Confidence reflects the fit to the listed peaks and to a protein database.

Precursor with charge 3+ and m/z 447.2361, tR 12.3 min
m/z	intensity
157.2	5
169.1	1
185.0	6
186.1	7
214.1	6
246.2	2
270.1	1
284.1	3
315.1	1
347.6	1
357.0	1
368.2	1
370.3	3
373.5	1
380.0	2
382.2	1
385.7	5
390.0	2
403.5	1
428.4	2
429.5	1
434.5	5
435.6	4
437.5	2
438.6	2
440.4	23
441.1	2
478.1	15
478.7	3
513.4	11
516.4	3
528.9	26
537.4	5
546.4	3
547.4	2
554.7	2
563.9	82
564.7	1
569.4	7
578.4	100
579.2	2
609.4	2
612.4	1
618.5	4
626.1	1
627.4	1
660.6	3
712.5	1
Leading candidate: AIVTPTESGHTAR [almost certain, 99%]
Modifications: none
Mass error: -2.0 ppm
Matched intensity: 41%
Cleavages seen: 3 of 12
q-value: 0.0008
Protein: Pyruvate kinase (pyk, P80885)
Measured neutral mass: 1338.686 Da
Labelled peaks:
- 185.0: b_2
- 284.1: b_3
- 478.1: y_9²⁺
- 528.9: y_10²⁺
- 578.4: y_11²⁺

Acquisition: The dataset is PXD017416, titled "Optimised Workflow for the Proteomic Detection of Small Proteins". Sample organism: Bacillus subtilis subsp. subtilis str. 168. Sample conditions: strain: 168 trp+; material: cells (intracellular proteins); extract: Lys-C digest; method: LTQ Orbitrap Elite, CID. The technique used to fragment the peptides was CID. MS2 resolution: low (0.5 m/z tolerance).